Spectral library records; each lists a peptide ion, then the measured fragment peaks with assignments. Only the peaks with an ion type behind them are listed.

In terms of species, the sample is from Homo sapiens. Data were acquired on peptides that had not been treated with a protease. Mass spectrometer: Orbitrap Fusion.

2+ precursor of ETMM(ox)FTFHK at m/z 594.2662
104.053:51 [Imm-M]
110.071:50 [Imm-H]
120.081:49 [Imm-F]
129.102:74 [y1-H2O]
130.086:9 [y1-NH3]
147.113:18 [y1]
203.103:23 [a2]
213.087:34 [b2-H2O]
266.161:44 [y2-H2O]
284.172:57 [y2]
344.128:47 [b3-H2O]
386.182:12 [internal TFH]
431.240:14 [y3]
491.163:16 [b4-H2O]
532.290:49 [y4]
679.353:100 [y5]
762.395:57 [y6-CH4SO]
826.394:51 [y6]
893.431:57 [y7-CH4SO]
How sure: 99%

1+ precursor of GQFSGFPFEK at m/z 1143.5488
147.113:1 [y1]
186.087:9 [b2]
217.134:20 [internal FP-CO]
235.107:2 [internal FS]
245.129:23 [internal FP]
258.145:18 [y2-H2O]
274.118:3 [internal FSG-H2O]
276.155:18 [y2]
277.119:2 [internal FE]
292.129:6 [internal FSG]
333.156:3 [b3]
374.171:24 [internal PFE]
423.223:15 [y3]
460.184:4 [b5-NH3]
477.211:8 [b5]
502.267:8 [y4-H2O]
520.276:100 [y4]
521.238:3 [internal FPFE]
596.281:2 [a6]
624.275:3 [b6]
667.345:14 [y5]
724.365:11 [y6]
811.401:9 [y7]
How sure: 99%